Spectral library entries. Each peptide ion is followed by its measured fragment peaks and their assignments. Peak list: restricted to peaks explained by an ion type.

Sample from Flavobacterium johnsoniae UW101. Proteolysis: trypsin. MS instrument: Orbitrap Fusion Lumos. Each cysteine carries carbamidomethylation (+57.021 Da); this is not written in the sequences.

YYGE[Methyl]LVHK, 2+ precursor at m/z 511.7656
> moz:110.07 | rel_int:8 | id:immonium H
> moz:129.10 | rel_int:8 | id:y1-H2O
> moz:130.09 | rel_int:3 | id:y1-NH3
> moz:136.07 | rel_int:100 | id:immonium Y
> moz:147.11 | rel_int:6 | id:y1
> moz:173.09 | rel_int:2 | id:internal-GE[Methyl]-CO
> moz:201.09 | rel_int:6 | id:internal-GE[Methyl]
> moz:237.13 | rel_int:4 | id:internal-VH
> moz:266.16 | rel_int:15 | id:y2-H2O
> moz:284.17 | rel_int:30 | id:y2
> moz:299.14 | rel_int:55 | id:a2
> moz:314.17 | rel_int:7 | id:internal-GE[Methyl]L
> moz:327.13 | rel_int:5 | id:b2
> moz:350.22 | rel_int:1 | id:internal-LVH
> moz:364.15 | rel_int:3 | id:internal-YGE[Methyl]
> moz:383.24 | rel_int:7 | id:y3
> moz:384.15 | rel_int:3 | id:b3
> moz:413.24 | rel_int:2 | id:internal-GE[Methyl]LV
> moz:430.23 | rel_int:3 | id:y7++
> moz:477.23 | rel_int:2 | id:internal-YGE[Methyl]L
> moz:496.32 | rel_int:5 | id:y4
> moz:639.38 | rel_int:3 | id:y5
> moz:678.39 | rel_int:4 | id:y6-H2O
> moz:696.40 | rel_int:51 | id:y6
> moz:841.45 | rel_int:2 | id:y7-H2O
> moz:859.46 | rel_int:17 | id:y7
Probability correct: 0.90

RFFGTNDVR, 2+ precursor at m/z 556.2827
> moz:112.09 | rel_int:3 | id:immonium R-NH3
> moz:120.08 | rel_int:11 | id:immonium F
> moz:157.11 | rel_int:4 | id:y1-H2O
> moz:158.09 | rel_int:3 | id:y1-NH3
> moz:175.12 | rel_int:19 | id:y1
> moz:187.11 | rel_int:10 | id:internal-DV-CO
> moz:215.10 | rel_int:14 | id:internal-DV
> moz:257.16 | rel_int:3 | id:y2-NH3
> moz:274.19 | rel_int:100 | id:y2
> moz:547.77 | rel_int:12 | id:prec-NH3++
> moz:661.32 | rel_int:3 | id:y6
> moz:723.35 | rel_int:4 | id:b6
> moz:808.39 | rel_int:4 | id:y7
> moz:821.35 | rel_int:19 | id:b7-NH3
> moz:838.38 | rel_int:70 | id:b7
> moz:955.45 | rel_int:9 | id:y8
Probability correct: 0.99